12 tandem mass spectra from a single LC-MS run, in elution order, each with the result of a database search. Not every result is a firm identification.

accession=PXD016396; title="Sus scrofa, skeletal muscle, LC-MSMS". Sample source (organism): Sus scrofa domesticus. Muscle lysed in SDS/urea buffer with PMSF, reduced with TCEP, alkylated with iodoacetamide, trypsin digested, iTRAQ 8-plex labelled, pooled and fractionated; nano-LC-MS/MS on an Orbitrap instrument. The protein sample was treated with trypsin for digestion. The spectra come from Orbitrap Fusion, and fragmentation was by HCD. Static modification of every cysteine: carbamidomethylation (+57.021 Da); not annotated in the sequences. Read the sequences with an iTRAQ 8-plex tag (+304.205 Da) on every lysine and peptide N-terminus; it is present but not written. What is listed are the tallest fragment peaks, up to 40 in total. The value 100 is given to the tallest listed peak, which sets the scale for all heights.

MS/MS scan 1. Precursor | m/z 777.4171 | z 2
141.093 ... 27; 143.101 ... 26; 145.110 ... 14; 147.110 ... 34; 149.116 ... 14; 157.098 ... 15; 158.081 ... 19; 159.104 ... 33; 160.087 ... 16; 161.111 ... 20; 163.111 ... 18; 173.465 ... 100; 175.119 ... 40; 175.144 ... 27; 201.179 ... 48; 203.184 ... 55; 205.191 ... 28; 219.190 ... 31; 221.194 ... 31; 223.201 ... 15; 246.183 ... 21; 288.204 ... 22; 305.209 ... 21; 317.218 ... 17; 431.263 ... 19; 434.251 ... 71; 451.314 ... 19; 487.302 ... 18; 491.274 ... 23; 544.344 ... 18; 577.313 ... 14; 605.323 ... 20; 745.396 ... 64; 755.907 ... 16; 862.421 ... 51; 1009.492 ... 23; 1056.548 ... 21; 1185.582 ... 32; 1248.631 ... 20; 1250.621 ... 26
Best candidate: no confident match
Measured neutral mass: 1552.820 Da

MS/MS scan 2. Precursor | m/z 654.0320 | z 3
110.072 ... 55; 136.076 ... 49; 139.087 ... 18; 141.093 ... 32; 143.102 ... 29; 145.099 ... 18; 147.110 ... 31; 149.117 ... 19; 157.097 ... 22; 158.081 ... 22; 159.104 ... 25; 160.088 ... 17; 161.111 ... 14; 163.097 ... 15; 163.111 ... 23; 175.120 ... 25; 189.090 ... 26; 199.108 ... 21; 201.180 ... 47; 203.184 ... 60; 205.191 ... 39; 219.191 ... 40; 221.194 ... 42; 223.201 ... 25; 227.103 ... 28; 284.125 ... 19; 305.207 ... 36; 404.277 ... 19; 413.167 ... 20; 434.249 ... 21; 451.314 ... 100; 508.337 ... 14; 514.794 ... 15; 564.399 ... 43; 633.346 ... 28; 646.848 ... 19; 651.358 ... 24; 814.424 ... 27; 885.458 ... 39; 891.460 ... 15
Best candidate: ETLADGLPVHDGK
P(correct): 25%
Close rivals: GLLSEGRQRNAEAVR (5%)
More than one peptide fits the precursor and some of the fragments.
Measured neutral mass: 1959.074 Da
Fragment matches, assuming the first: 451.314: y1 | 508.337: y2 | 434.249: b1 | 891.460: b6 | 110.072: imm. H

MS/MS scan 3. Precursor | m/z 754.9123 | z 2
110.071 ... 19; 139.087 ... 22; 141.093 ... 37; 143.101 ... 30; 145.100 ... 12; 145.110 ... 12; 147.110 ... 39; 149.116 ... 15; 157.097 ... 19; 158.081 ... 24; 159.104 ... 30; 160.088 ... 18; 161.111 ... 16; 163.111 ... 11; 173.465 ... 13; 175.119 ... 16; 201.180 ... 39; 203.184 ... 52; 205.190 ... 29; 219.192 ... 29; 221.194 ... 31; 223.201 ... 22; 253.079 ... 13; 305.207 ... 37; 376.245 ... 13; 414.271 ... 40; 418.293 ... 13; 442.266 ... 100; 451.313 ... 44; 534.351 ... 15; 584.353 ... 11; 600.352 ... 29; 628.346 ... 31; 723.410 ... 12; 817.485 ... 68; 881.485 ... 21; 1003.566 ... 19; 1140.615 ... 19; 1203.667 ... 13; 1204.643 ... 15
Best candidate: not identified
Measured neutral mass: 1507.810 Da

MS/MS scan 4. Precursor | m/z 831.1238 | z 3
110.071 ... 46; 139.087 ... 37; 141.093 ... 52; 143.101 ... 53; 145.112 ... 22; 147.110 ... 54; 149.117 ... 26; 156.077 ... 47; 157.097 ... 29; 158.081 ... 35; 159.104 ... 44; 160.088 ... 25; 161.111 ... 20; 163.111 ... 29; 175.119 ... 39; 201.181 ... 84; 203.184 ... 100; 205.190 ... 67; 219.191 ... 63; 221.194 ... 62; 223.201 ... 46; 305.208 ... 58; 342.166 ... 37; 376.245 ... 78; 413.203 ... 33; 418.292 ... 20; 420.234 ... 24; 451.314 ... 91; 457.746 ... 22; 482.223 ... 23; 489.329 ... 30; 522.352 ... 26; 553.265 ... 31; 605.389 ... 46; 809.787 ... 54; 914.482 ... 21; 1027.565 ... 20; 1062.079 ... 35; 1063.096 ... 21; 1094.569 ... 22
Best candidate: unknown
Measured neutral mass: 2490.350 Da

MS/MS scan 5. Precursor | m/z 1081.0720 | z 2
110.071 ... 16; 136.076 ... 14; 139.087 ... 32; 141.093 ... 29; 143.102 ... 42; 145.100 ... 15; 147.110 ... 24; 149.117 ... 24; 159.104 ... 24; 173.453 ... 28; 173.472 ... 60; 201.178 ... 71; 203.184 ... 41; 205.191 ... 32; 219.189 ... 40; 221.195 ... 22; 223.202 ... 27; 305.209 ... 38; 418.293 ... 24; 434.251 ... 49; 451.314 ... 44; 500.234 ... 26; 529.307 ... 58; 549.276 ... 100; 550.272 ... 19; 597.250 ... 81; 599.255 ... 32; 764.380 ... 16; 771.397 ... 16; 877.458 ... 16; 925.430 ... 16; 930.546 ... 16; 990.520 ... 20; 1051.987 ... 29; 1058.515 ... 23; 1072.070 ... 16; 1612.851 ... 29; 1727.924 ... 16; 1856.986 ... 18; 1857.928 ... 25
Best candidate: not identified
Measured neutral mass: 2160.129 Da

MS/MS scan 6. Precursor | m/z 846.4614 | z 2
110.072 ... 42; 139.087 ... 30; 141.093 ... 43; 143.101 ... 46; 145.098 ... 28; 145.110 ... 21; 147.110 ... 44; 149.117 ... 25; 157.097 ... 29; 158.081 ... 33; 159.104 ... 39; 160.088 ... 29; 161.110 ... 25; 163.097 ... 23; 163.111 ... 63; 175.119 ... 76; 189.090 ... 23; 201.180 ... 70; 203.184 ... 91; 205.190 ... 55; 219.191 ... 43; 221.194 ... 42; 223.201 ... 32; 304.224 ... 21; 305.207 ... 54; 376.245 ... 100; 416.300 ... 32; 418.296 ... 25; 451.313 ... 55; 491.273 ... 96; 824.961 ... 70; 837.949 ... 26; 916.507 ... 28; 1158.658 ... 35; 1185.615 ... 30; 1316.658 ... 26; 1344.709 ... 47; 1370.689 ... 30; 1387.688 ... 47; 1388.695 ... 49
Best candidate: unknown
Measured neutral mass: 1690.908 Da

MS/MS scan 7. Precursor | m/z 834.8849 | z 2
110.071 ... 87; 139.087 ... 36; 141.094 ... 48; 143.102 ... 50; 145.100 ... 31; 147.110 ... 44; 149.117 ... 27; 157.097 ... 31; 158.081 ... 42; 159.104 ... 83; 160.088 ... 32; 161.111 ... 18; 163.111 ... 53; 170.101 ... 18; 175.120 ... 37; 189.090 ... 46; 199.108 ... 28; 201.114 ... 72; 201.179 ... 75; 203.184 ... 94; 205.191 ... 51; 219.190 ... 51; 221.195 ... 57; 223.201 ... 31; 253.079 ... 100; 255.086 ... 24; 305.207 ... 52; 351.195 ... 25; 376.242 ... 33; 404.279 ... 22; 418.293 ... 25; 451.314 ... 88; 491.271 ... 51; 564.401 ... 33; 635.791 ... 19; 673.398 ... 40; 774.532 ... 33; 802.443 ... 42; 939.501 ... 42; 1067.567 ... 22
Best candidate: unassigned
Measured neutral mass: 1667.755 Da

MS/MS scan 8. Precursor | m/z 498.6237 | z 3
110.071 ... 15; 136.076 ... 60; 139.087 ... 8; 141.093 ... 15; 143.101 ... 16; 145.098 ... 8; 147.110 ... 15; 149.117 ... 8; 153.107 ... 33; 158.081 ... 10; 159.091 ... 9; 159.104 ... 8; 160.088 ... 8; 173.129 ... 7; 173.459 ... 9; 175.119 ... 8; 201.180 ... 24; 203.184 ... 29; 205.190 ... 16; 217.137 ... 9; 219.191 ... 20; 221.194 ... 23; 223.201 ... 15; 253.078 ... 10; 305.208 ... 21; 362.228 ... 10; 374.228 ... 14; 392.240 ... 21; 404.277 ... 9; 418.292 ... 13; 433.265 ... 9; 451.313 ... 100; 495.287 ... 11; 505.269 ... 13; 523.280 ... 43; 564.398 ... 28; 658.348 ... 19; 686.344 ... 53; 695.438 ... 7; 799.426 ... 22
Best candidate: SMYLMIK
P(correct): 95%
Explained intensity: 51% | Measured neutral mass: 1492.849 Da
Fragment matches: 451.313: y1 | 564.398: y2 | 695.438: y3 | 392.240: b1 | 523.280: b2 | 686.344: b3 | 799.426: b4 | 505.269: b2-H2O | 495.287: a2 | 658.348: a3 | 136.076: imm. Y | 305.208: tag ion

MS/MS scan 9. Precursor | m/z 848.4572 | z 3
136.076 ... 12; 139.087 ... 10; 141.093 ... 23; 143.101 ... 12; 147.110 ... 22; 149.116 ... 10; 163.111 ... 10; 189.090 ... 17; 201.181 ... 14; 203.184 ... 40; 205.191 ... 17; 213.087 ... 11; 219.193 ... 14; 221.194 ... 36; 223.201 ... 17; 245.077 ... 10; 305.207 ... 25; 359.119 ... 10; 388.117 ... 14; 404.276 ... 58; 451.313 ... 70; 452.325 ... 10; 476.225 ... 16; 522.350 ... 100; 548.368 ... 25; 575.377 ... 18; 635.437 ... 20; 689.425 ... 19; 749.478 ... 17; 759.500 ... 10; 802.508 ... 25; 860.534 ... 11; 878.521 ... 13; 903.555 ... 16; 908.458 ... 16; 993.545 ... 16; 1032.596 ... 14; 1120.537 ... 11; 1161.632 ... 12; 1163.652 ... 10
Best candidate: none found
Measured neutral mass: 2542.350 Da

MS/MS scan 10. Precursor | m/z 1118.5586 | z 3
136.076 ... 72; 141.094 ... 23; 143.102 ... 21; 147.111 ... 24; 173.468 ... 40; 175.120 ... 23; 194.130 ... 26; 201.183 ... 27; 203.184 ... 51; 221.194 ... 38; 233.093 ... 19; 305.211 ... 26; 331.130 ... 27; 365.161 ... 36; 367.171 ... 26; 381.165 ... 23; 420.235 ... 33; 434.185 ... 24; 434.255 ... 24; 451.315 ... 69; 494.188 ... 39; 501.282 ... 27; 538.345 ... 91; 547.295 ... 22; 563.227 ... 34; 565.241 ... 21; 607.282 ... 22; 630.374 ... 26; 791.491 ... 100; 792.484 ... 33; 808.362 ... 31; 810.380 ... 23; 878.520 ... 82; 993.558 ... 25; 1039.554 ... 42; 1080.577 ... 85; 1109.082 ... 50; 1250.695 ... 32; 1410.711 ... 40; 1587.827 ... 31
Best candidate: none found
Measured neutral mass: 3352.654 Da

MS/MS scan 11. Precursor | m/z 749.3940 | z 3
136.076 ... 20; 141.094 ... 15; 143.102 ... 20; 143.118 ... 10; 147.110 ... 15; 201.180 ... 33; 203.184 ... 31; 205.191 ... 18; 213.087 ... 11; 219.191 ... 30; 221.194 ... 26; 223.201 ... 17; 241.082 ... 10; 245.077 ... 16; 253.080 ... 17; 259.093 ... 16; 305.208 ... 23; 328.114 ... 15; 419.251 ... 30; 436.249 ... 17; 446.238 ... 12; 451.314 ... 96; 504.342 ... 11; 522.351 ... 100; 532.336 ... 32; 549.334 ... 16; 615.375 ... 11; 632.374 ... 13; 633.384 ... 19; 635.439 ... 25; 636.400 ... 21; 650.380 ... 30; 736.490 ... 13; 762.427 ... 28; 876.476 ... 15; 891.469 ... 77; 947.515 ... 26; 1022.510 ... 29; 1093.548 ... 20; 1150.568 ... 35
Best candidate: MLTPEALEEEYGQK
P(correct): 90%
Explained intensity: 25% | Measured neutral mass: 2245.160 Da
Fragment matches: 451.314: y1 | 636.400: y3 | 436.249: b1 | 549.334: b2 | 650.380: b3 | 876.476: b5 | 947.515: b6 | 632.374: b3-H2O | 136.076: imm. Y
Probable second peptide in the scan: NLTEEMAGLDETIAK/3 at m/z 748.40, with 522.351: y2 | 532.336: b2 | 633.384: b3 | 635.439: y3 | 762.427: b4 | 891.469: b5 | 1022.510: b6 | 1093.548: b7 | 1150.568: b8

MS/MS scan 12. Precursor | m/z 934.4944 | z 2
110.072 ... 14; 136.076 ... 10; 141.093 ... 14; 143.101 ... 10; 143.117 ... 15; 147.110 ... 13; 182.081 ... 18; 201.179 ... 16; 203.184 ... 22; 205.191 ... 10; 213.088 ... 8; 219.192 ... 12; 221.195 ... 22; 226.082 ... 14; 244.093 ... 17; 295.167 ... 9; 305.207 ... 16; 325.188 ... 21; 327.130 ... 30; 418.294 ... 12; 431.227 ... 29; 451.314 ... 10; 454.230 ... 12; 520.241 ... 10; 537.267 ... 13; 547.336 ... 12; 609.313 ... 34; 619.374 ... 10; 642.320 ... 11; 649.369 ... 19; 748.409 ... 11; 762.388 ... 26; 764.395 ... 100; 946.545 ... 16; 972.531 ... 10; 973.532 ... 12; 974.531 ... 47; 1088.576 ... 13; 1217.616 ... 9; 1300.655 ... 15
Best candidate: unidentified
Measured neutral mass: 1866.974 Da